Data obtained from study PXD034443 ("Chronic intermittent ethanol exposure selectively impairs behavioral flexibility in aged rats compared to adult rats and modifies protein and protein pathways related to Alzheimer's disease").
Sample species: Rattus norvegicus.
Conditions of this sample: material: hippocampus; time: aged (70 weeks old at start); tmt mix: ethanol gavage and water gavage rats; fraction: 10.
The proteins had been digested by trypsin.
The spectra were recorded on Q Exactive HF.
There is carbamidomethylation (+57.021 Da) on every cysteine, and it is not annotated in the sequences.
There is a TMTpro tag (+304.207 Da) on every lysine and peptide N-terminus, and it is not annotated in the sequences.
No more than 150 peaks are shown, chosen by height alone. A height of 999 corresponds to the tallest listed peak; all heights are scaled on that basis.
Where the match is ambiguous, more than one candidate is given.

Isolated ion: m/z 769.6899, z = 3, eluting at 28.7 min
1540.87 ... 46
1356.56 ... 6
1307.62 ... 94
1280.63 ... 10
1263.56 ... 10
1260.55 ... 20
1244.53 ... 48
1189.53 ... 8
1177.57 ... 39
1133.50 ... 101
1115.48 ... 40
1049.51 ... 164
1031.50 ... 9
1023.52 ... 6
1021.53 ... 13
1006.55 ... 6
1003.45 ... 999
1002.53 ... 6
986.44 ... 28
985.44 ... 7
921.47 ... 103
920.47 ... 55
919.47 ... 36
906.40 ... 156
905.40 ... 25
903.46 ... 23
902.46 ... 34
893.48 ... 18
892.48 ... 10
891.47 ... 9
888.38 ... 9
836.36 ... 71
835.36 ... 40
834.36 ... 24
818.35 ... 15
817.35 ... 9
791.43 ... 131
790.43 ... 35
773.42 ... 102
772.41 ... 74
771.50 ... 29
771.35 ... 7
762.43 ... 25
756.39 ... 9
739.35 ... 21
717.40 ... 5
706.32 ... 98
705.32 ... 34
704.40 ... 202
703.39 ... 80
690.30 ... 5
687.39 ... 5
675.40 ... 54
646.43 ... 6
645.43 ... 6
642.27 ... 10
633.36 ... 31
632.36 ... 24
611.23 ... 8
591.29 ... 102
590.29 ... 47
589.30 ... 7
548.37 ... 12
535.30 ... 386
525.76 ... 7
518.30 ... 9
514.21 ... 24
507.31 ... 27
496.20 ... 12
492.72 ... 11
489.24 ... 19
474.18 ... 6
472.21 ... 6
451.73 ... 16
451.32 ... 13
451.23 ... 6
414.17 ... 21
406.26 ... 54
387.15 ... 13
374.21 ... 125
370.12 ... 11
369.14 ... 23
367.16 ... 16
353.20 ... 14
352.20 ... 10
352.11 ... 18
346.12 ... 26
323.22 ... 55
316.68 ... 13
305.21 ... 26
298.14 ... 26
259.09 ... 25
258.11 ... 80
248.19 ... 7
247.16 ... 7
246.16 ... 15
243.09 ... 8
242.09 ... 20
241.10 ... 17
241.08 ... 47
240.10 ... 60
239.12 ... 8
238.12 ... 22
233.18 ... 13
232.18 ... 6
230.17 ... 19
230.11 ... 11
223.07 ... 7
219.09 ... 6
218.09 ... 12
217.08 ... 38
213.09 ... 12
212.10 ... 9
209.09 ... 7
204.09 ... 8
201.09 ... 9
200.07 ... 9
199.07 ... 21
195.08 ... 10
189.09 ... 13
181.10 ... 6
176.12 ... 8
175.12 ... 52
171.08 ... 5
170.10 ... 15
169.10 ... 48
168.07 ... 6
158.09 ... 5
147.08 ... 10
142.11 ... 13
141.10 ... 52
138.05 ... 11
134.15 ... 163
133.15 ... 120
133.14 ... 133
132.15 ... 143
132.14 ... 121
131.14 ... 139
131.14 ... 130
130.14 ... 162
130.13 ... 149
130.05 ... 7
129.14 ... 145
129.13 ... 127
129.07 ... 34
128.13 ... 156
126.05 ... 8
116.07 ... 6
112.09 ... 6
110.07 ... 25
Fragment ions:
175.12  y1
246.16  y2
374.21  y3
489.24  y4
590.29  y5
705.32  y6
834.36  y7
905.40  y8
406.26  b1
535.30  b2
632.36  b3
703.39  b4
790.43  b5
919.47  b6
158.09  y1-NH3
472.21  y4-NH3
492.72  y9-H2O 2+
772.41  b5-H2O
507.31  a2
675.40  a4
762.43  a5
891.47  a6
298.14  internal EPA
346.12  internal SEE
369.14  internal EEQ-H2O
387.15  internal EEQ
474.18  internal SEEQ
514.21  internal PASEE
642.27  internal PASEEQ
112.09  immonium R-NH3
305.21  intact tag
128.13  tag reporter
129.13  tag reporter
129.14  tag reporter
130.13  tag reporter
130.14  tag reporter
131.14  tag reporter
131.14  tag reporter
132.14  tag reporter
132.15  tag reporter
133.14  tag reporter
133.15  tag reporter
134.15  tag reporter
176.12  y1 M+1
First choice: TEPASEEQEPAEDTDQAR - very high
Elemental formula: C87[13C]7H148N24[15N]2O41
Calculated monoisotopic mass: 2306.0471 Da
Error: +0.3 ppm
Matched intensity: 43%
Bonds covered: 14 of 17
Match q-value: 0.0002
Species: Rattus norvegicus